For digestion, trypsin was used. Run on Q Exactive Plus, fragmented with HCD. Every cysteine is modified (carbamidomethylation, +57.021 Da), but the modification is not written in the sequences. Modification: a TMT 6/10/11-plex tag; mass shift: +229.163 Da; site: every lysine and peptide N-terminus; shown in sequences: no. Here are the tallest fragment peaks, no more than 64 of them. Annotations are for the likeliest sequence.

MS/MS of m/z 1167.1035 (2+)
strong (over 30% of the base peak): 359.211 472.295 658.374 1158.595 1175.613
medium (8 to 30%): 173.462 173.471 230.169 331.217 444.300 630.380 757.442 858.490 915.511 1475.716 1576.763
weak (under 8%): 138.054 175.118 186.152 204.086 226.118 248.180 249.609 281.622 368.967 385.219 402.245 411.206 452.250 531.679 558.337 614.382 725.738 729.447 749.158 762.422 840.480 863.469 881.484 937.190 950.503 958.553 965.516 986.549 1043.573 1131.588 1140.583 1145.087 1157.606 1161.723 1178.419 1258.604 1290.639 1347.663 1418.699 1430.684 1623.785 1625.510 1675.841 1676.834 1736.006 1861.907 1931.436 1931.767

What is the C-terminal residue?
Arginine (R).

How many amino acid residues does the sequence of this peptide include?
21 residues long.

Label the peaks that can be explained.
y12: 1175.613
b9: 1158.595
b2: 472.295
b1: 359.211
b3: 658.374
b4: 757.442
tag ion: 230.169
b5: 858.490
a2: 444.300
y17: 1576.763
y16: 1475.716
a1: 331.217
b6: 915.511
a3: 630.380
y1: 175.118
b7: 986.549
y14: 1347.663
y18 iso1: 1676.834
y10: 950.503
b8: 1043.573
y12-H2O: 1157.606
a4: 729.447
y15: 1418.699
y18: 1675.841
y6: 558.337
y4: 402.245
y8: 762.422
y13: 1290.639
a7: 958.553
b9-H2O: 1140.583
internal-PQ: 226.118
b5-H2O: 840.480
y9: 863.469
y4-NH3: 385.219
y19: 1861.907

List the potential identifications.
EIWVTGAGDPQSTGFGVAGVR [99%]